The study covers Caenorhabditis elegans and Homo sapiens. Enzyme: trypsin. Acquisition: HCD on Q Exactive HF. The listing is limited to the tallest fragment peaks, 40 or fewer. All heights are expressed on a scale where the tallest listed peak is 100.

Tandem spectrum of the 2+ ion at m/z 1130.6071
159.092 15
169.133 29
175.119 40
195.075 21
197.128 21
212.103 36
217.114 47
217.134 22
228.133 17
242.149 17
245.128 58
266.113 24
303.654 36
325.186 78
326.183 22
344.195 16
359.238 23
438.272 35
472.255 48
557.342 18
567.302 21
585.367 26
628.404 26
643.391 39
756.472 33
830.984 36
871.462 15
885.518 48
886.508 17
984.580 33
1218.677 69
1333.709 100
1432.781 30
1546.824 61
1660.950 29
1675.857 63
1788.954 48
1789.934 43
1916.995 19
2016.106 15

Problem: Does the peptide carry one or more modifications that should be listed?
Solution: No, none.

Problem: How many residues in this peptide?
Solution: Residues: 20.

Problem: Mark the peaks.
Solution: internal PV-CO = 169.133, y1 = 175.119, internal PV = 197.128, a2 = 217.134, internal VQ = 228.133, internal QL = 242.149, b2 = 245.128, internal PVQ = 325.186, b3-H2O = 326.183, b3 = 344.195, y3 = 359.238, internal PVQL = 438.272, b4 = 472.255, y6 = 643.391, y7 = 756.472, y8 = 885.518, y9 = 984.580, y11 = 1218.677, y12 = 1333.709, y13 = 1432.781, y14 = 1546.824, y15 = 1675.857, y16 = 1788.954, y17 = 1916.995, y18 = 2016.106

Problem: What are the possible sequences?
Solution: FPVQLENVDSFVELGQVALR (probable, 90%)

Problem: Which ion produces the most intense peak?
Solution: You are looking at y12 at m/z 1333.709, which corresponds to the last 12 residues (DSFVELGQVALR), charge 1+.

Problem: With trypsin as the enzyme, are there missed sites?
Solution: There are none.